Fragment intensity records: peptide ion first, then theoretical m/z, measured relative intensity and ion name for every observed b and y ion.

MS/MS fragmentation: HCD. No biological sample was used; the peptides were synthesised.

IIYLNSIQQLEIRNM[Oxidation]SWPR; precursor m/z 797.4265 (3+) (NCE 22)
1139.094 / 5 = y18++
1082.552 / 100 = y17++
1001.020 / 30 = y16++
944.478 / 53 = y15++
887.457 / 15 = y14++
843.941 / 7 = y13++
787.399 / 14 = y12++
723.370 / 4 = y11++
617.366 / 1 = b5
602.798 / 4 = y9++
538.277 / 2 = y8++
503.323 / 4 = b4
481.735 / 1 = y7++
390.239 / 16 = b3
227.175 / 23 = b2

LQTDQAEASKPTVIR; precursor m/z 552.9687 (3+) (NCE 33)
1199.674 / 3 = y11
1071.616 / 21 = y10
1000.579 / 32 = y9
871.536 / 40 = y8
800.499 / 36 = y7
772.407 / 5 = y14++
713.467 / 14 = y6
708.378 / 73 = y13++
657.854 / 20 = y12++
600.341 / 20 = y11++
585.372 / 100 = y5
536.311 / 19 = y10++
500.793 / 10 = y9++
488.319 / 7 = y4
436.272 / 9 = y8++
387.271 / 4 = y3
357.237 / 3 = y6++
293.190 / 7 = y5++
288.203 / 5 = y2
242.150 / 31 = b2
175.119 / 13 = y1

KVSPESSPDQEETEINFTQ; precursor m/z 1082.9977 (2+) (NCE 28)
1543.676 / 1 = b14
1450.633 / 1 = y12
1414.633 / 3 = b13
1313.586 / 8 = b12
1184.543 / 8 = b11
1055.500 / 8 = b10
1009.963 / 6 = b18++
959.439 / 25 = b17++
927.442 / 10 = b9
885.905 / 10 = b16++
852.410 / 2 = y7
828.884 / 10 = b15++
772.342 / 18 = b14++
751.362 / 2 = y6
715.362 / 29 = b7
707.820 / 7 = b13++
657.296 / 4 = b12++
628.330 / 12 = b6
622.320 / 8 = y5
592.775 / 1 = b11++
541.298 / 11 = b5
509.235 / 23 = y4
395.193 / 24 = y3
315.203 / 21 = b3
248.124 / 100 = y2
228.171 / 6 = b2
147.076 / 39 = y1

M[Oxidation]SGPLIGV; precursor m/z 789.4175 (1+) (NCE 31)
672.339 / 7 = b7
615.317 / 59 = b6
555.350 / 15 = y6
502.233 / 100 = b5
498.329 / 37 = y5
401.276 / 2 = y4
389.149 / 13 = b4
292.096 / 25 = b3
288.192 / 17 = y3
235.075 / 41 = b2
175.108 / 1 = y2